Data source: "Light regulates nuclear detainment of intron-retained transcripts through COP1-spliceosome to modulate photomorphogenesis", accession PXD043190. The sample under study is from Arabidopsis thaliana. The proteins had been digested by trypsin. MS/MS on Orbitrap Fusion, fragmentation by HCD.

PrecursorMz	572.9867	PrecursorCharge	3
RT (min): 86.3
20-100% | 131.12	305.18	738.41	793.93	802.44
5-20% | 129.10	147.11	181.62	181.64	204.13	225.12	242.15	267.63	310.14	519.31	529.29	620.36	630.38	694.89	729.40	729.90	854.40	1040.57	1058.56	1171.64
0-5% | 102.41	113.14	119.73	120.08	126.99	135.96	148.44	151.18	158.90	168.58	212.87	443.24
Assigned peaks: 147.11 -> y1 +K, 204.13 -> y2 +G, 305.18 -> y3 +T, 519.31 -> y5 +TI, 620.36 -> y6 +T, 630.38 -> y12^2+, 694.89 -> y13^2+ +E, 738.41 -> y14^2+ +S, 802.44 -> y15^2+ +Q, 242.15 -> b2 +LQ, 129.10 -> y1-H2O, 729.40 -> y14-H2O^2+, 729.90 -> y14-NH3^2+, 793.93 -> y15-NH3^2+, 225.12 -> b2-NH3
Best hit: LQSEAVREAITTITGK
Confidence: confident
Other contenders: n/a
Precursor mass error: -2.0 ppm
Share of listed intensity explained: 66%
Bonds covered: 9 of 15
From protein: Large ribosomal subunit protein uL1z (RPL10AA, Q8VZB9)
Residues: 4-19
Neutral mass: 1715.938 Da